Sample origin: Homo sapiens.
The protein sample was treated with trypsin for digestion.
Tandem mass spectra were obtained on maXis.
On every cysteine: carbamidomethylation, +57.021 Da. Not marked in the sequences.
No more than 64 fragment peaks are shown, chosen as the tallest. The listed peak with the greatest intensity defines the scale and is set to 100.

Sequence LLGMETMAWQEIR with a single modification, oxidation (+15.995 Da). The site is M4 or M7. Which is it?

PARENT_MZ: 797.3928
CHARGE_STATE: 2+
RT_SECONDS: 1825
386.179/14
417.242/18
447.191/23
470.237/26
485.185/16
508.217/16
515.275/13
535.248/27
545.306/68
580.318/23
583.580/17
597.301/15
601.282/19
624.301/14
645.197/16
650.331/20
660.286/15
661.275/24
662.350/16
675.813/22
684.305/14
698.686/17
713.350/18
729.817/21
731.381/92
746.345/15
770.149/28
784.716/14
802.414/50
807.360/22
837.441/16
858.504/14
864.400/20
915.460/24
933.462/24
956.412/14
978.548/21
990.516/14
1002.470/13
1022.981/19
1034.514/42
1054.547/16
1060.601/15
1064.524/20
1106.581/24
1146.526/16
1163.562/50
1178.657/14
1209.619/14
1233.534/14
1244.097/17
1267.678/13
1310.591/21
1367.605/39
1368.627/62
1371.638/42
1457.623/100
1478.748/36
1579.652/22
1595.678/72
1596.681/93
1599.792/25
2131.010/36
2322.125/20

Ion(s) y7 at 933.462, y8 at 1034.514 and y9 at 1163.562: match for M4, no match for M7. It is on M4, making the peptide LLGM(ox)ETMAWQEIR.

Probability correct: 99%
Matched peaks: 386.179 internal-AWQ, 417.242 y3, 447.191 internal-LGM(ox)E, 545.306 y4, 684.305 y11 2+, 731.381 y5, 802.414 y6, 915.460 y7-H2O, 933.462 y7, 1034.514 y8, 1146.526 y9-NH3, 1163.562 y9, 1310.591 y10, 1367.605 y11